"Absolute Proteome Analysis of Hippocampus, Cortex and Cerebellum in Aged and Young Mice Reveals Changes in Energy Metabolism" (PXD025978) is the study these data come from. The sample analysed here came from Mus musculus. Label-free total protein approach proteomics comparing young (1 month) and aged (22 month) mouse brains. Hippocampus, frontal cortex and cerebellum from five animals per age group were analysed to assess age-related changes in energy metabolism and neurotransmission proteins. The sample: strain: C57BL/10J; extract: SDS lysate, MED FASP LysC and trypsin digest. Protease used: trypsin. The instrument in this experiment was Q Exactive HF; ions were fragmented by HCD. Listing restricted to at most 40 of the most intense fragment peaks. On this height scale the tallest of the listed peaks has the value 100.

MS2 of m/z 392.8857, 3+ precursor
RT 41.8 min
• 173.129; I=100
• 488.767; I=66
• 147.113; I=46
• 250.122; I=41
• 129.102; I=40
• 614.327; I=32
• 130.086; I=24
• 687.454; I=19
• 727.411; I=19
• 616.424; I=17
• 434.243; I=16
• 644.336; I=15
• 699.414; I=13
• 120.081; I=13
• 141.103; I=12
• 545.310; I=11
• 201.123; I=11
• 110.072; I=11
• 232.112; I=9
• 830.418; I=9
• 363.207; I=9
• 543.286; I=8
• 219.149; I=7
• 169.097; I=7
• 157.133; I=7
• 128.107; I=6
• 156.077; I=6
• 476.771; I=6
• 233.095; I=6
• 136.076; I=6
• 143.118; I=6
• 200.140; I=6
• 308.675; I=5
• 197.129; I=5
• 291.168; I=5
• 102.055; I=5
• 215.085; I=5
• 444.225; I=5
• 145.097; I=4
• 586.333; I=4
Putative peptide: SLSREAVAICK, probability 99%
Mods: none
Chemical formula: C49H89N15O16S
Calculated mass: 1175.6332 Da
Precursor error: +1.7 ppm
Intensity explained: 62%
Order not fixed by the main ion series: S3-A6
Matched peaks:
• 173.129; I=100 [a2]
• 488.767; I=66 [y9 2+]
• 147.113; I=46 [y1]
• 250.122; I=41 [y2]
• 129.102; I=40 [y1-H2O]
• 614.327; I=32 [unassigned]
• 130.086; I=24 [y1-NH3]
• 687.454; I=19 [unassigned]
• 727.411; I=19 [unassigned]
• 616.424; I=17 [unassigned]
• 434.243; I=16 [y4]
• 644.336; I=15 [b6]
• 699.414; I=13 [unassigned]
• 120.081; I=13 [unassigned]
• 141.103; I=12 [unassigned]
• 545.310; I=11 [y10 2+]
• 201.123; I=11 [b2]
• 110.072; I=11 [unassigned]
• 232.112; I=9 [y2-H2O]
• 830.418; I=9 [unassigned]
• 363.207; I=9 [y3]
• 543.286; I=8 [unassigned]
• 219.149; I=7 [unassigned]
• 169.097; I=7 [unassigned]
• 157.133; I=7 [unassigned]
• 128.107; I=6 [unassigned]
• 156.077; I=6 [unassigned]
• 476.771; I=6 [unassigned]
• 233.095; I=6 [y2-NH3]
• 136.076; I=6 [unassigned]
• 143.118; I=6 [unassigned]
• 200.140; I=6 [unassigned]
• 308.675; I=5 [unassigned]
• 197.129; I=5 [unassigned]
• 291.168; I=5 [unassigned]
• 102.055; I=5 [immonium E]
• 215.085; I=5 [unassigned]
• 444.225; I=5 [unassigned]
• 145.097; I=4 [unassigned]
• 586.333; I=4 [unassigned]